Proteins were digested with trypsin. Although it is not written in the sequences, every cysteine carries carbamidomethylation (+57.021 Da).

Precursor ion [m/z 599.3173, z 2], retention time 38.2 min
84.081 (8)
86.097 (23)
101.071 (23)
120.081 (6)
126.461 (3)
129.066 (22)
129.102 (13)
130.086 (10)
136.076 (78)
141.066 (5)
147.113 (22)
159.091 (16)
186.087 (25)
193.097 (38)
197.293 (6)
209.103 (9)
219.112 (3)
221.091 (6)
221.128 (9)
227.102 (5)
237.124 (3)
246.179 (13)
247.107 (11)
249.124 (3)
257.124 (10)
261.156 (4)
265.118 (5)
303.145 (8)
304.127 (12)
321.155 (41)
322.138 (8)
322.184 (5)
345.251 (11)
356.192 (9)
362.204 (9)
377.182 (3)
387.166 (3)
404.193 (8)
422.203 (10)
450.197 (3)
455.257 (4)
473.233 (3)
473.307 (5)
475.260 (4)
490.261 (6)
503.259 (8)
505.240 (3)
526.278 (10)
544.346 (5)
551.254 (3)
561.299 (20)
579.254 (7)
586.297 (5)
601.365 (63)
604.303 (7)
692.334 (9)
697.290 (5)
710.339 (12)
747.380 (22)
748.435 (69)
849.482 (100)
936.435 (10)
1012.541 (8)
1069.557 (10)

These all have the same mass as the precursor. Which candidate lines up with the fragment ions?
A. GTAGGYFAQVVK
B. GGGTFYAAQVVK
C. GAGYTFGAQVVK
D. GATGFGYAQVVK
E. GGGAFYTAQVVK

Candidate C, GAGYTFGAQVVK. Matched fragment ions of the b and y series: 5 for A, 5 for B, 13 for C, 7 for D and 5 for E.

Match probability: 99%
Peak annotations: 147.113 = y1, 246.179 = y2, 345.251 = y3, 473.307 = y4, 544.346 = y5, 601.365 = y6, 748.435 = y7, 849.482 = y8, 1012.541 = y9, 1069.557 = y10, 129.066 = b2, 186.087 = b3, 450.197 = b5, 129.102 = y1-H2O, 130.086 = y1-NH3, 526.278 = y10-H2O++, 579.254 = b6-H2O, 101.071 = a2, 422.203 = a5, 193.097 = internal-GY-CO, 221.091 = internal-GY, 221.128 = internal-TF-CO, 237.124 = internal-YT-CO, 247.107 = internal-YT-H2O, 249.124 = internal-TF, 257.124 = internal-GAQ, 265.118 = internal-YT, 304.127 = internal-GYT-H2O, 322.138 = internal-GYT, 356.192 = internal-GAQV, 377.182 = internal-TFGA, 404.193 = internal-FGAQ, 84.081 = immonium K-NH3, 120.081 = immonium F, 136.076 = immonium Y
Further peaks fit a co-eluting peptide: AHIETTGPEIWAQTGGK (3+), giving 209.103 = b2, 261.156 = y3, 362.204 = y4, 490.261 = y5, 561.299 = y6, 747.380 = y7, 936.435 = b9